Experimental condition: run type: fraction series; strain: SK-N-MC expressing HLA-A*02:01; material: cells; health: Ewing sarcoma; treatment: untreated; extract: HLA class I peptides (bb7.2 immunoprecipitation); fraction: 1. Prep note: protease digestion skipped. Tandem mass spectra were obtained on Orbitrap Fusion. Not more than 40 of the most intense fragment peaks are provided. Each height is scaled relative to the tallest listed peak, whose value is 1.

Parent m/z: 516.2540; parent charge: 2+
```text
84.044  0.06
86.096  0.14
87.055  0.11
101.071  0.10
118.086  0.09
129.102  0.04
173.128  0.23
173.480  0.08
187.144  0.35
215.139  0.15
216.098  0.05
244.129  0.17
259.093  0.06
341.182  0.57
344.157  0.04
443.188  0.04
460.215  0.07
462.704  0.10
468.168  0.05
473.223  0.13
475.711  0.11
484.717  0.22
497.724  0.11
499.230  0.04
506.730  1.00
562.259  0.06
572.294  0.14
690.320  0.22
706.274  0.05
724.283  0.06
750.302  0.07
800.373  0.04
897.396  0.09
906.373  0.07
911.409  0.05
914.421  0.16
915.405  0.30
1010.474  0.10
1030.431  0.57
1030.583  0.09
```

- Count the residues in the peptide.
  The peptide is 9 residues long.

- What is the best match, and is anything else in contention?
  - TLEEVNNNV: 99%

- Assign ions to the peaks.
  118.086,y1
460.215,y4
215.139,b2
473.223,b4
572.294,b5
800.373,b7
914.421,b8
443.188,y4-NH3
897.396,b8-NH3
187.144,a2
84.044,E-H2O immonium
86.096,L/I immonium
87.055,N immonium

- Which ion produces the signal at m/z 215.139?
  What appears at m/z 215.139 is b2, namely the first 2 residues (TL), charge 1+.

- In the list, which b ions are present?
  b2, b4, b5, b7 and b8.